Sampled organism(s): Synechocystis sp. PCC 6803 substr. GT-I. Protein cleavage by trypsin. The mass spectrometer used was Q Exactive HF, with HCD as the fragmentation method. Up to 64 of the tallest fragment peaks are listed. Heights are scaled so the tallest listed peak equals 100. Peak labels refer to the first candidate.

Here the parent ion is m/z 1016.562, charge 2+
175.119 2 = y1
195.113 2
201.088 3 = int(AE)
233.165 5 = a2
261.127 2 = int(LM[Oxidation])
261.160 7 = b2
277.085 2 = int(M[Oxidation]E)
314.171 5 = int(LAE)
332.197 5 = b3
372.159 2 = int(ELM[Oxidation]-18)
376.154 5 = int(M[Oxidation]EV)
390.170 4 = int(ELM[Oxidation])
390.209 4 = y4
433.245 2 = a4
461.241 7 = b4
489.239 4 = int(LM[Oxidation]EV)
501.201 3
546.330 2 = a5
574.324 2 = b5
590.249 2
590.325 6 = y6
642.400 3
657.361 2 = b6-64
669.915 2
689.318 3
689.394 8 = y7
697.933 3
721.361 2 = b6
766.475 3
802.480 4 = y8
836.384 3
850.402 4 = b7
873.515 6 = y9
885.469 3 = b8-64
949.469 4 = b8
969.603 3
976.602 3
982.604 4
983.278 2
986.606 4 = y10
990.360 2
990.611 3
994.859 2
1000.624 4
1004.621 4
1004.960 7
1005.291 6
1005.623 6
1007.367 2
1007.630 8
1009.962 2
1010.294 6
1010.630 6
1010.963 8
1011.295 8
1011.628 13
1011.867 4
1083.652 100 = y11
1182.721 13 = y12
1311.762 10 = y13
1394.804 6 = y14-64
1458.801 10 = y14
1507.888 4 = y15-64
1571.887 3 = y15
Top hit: FLAELM[Oxidation]EVPIAIVSLGASR (prob. 99%)
Mods: oxidation on M6
Monoisotopic mass: 2031.1074 Da
Backbone bonds with an ion: 14 of 18
From protein: Adenylosuccinate synthetase (purA, P73290)
Observed mass: 2031.109 Da
Order not shown by the fragments: F1-L2, S14-L15, G16-S18